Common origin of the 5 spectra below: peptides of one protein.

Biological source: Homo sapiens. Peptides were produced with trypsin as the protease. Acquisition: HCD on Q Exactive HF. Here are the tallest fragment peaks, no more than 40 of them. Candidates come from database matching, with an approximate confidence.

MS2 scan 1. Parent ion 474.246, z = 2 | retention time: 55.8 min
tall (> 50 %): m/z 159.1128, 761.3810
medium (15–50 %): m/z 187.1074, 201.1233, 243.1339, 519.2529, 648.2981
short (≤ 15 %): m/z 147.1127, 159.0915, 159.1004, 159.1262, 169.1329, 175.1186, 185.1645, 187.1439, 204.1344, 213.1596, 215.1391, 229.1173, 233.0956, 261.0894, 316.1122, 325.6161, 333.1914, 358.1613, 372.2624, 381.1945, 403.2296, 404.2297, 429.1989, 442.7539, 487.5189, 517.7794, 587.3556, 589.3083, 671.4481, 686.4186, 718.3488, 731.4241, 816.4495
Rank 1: SVLEDAWK
Certainty: secure, 99%
Fragment matches:
| m/z | ion |
|---|---|
| 147.1127 | y1 |
| 159.0915 | imm W |
| 159.1128 | a2 |
| 185.1645 | VL-CO internal |
| 187.1074 | b2 |
| 213.1596 | VL internal |
| 215.1391 | LE-CO internal |
| 243.1339 | LE internal |
| 316.1122 | EDA internal |
| 333.1914 | y2 |
| 358.1613 | LED internal |
| 381.1945 | y6++ |
| 404.2297 | y3 |
| 429.1989 | LEDA internal |
| 519.2529 | y4 |
| 648.2981 | y5 |
| 761.3810 | y6 |

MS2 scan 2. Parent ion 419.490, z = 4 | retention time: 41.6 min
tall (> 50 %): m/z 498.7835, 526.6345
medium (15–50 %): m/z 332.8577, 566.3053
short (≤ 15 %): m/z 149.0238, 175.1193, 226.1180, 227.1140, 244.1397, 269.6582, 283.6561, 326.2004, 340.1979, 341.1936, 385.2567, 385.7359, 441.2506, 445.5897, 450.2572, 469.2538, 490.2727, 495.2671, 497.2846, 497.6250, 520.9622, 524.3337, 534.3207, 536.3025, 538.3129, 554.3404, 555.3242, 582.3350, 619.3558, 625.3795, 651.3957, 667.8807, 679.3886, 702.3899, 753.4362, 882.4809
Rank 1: PSRPGALPEQTRPLR
Certainty: secure, 99%
Fragment matches:
| m/z | ion |
|---|---|
| 175.1193 | y1 |
| 226.1180 | PGA internal |
| 244.1397 | SR internal |
| 283.6561 | b6++ |
| 332.8577 | y8+++ |
| 340.1979 | b7++ |
| 341.1936 | b3 |
| 385.2567 | y3 |
| 385.7359 | y6++ |
| 441.2506 | y7-H2O++ |
| 445.5897 | y12+++ |
| 450.2572 | y7++ |
| 490.2727 | y8-NH3++ |
| 495.2671 | b5 |
| 497.6250 | y13+++ |
| 498.7835 | y8++ |
| 524.3337 | y4-NH3 |
| 526.6345 | y14+++ |
| 538.3129 | a6 |
| 555.3242 | y9++ |
| 566.3053 | b6 |
| 582.3350 | y10-NH3++ |
| 619.3558 | y11++ |
| 625.3795 | y5-NH3 |
| 651.3957 | a7 |
| 667.8807 | y12++ |
| 679.3886 | b7 |
| 753.4362 | y6-NH3 |
| 882.4809 | y7-NH3 |

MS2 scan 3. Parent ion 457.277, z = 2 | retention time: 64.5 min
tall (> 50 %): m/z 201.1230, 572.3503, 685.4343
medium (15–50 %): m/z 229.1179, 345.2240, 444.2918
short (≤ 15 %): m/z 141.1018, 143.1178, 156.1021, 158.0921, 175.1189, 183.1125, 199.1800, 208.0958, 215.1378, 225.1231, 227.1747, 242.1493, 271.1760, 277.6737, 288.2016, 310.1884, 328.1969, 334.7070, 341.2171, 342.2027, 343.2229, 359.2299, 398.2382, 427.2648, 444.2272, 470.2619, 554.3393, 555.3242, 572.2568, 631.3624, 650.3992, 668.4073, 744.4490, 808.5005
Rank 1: DILQVGLR
Certainty: secure, 99%
Fragment matches:
| m/z | ion |
|---|---|
| 158.0921 | y1-NH3 |
| 175.1189 | y1 |
| 199.1800 | IL-CO internal |
| 201.1230 | a2 |
| 227.1747 | IL internal |
| 229.1179 | b2 |
| 242.1493 | LQ internal |
| 271.1760 | y2-NH3 |
| 288.2016 | y2 |
| 328.1969 | y3-NH3 |
| 334.7070 | y6-NH3++ |
| 341.2171 | LQV internal |
| 342.2027 | b3 |
| 343.2229 | y6++ |
| 345.2240 | y3 |
| 398.2382 | LQVG internal |
| 427.2648 | y4-NH3 |
| 444.2918 | y4 |
| 470.2619 | b4 |
| 555.3242 | y5-NH3 |
| 572.3503 | y5 |
| 668.4073 | y6-NH3 |
| 685.4343 | y6 |

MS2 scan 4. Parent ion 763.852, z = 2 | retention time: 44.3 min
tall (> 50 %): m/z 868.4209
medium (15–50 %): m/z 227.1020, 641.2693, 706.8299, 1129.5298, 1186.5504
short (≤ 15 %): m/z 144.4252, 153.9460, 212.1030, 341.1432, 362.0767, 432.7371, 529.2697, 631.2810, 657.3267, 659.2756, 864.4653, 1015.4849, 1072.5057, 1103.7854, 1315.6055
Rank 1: GGPEGGGFPNGAGPAER
Certainty: secure, 99%
Fragment matches:
| m/z | ion |
|---|---|
| 212.1030 | b3 |
| 227.1020 | PE internal |
| 341.1432 | b4 |
| 529.2697 | y5 |
| 631.2810 | a8 |
| 641.2693 | b8-H2O |
| 657.3267 | y7 |
| 659.2756 | b8 |
| 706.8299 | y15++ |
| 868.4209 | y9 |
| 1015.4849 | y10 |
| 1072.5057 | y11 |
| 1129.5298 | y12 |
| 1186.5504 | y13 |
| 1315.6055 | y14 |

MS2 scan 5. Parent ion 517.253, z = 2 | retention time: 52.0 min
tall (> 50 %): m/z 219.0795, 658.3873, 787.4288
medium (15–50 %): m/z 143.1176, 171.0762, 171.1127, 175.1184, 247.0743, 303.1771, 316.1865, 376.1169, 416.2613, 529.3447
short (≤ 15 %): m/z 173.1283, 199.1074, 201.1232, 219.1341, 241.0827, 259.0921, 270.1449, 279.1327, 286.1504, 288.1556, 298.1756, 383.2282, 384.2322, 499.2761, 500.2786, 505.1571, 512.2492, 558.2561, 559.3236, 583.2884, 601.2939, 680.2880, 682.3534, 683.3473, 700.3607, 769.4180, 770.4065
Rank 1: DMEEIIQR
Certainty: secure, 99%
Fragment matches:
| m/z | ion |
|---|---|
| 175.1184 | y1 |
| 219.0795 | a2 |
| 241.0827 | EE-H2O internal |
| 247.0743 | b2 |
| 259.0921 | EE internal |
| 286.1504 | y2-NH3 |
| 303.1771 | y2 |
| 376.1169 | b3 |
| 416.2613 | y3 |
| 505.1571 | b4 |
| 529.3447 | y4 |
| 658.3873 | y5 |
| 769.4180 | y6-H2O |
| 770.4065 | y6-NH3 |
| 787.4288 | y6 |

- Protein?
  Polyadenylate-binding protein-interacting protein 1 (PAIP1, Q9H074).

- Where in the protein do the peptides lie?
  GGPEGGGFPNGAGPAER (24-40), PSRPGALPEQTRPLR (81-95), DILQVGLR (294-301), SVLEDAWK (328-335), DMEEIIQR (341-348).

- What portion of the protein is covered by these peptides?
  Coverage by residue: 56 of 479 (12%).